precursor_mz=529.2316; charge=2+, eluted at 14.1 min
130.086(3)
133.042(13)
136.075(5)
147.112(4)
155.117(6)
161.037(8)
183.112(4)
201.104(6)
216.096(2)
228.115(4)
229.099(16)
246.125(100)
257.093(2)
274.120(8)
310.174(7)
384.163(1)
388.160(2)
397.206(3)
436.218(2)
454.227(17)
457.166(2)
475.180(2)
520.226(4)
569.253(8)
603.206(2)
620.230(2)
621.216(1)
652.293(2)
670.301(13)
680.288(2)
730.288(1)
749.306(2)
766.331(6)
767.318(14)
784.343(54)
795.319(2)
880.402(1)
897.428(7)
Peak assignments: y1 +K 147.112, y2 +Y 310.174, y3 +S 397.206, y4 +G 454.227, y5 +D 569.253, y6 +T 670.301, y7 +N 784.343, y8 +I 897.428, b2 +C[Carbamidomethyl]I 274.120, b3 +N 388.160, y1-17 130.086, y4-18 436.218, y6-18 652.293, y7-18 766.331, y7-17 767.318, y7-17^2 384.163, y8-17 880.402, a1 133.042, a2 246.125, precursor-18^2 520.226, NT internal 216.096, immonium Y 136.075
Putative peptide: C[Carbamidomethyl]INTDGSYK
Certainty: near certain, 99%
Mods: carbamidomethylation on C1
Mass error: -5.6 ppm
Explained intensity: 82%
Cleavages seen: 8 of 8
From protein: Latent-transforming growth factor beta-binding protein 1 (LTBP1, Q14766)
Position in protein: 1681-1689
Measured neutral mass: 1056.449 Da
Order not fixed by the main ion series: none

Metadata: Material from Homo sapiens was analysed. Experimental condition: strain: HEK293T; material: recombinant protein purified from conditioned medium; genotype: wild type; protein: LTBP1. Proteins were cut into peptides with trypsin. Spectra were acquired by HCD fragmentation; the instrument was Q Exactive.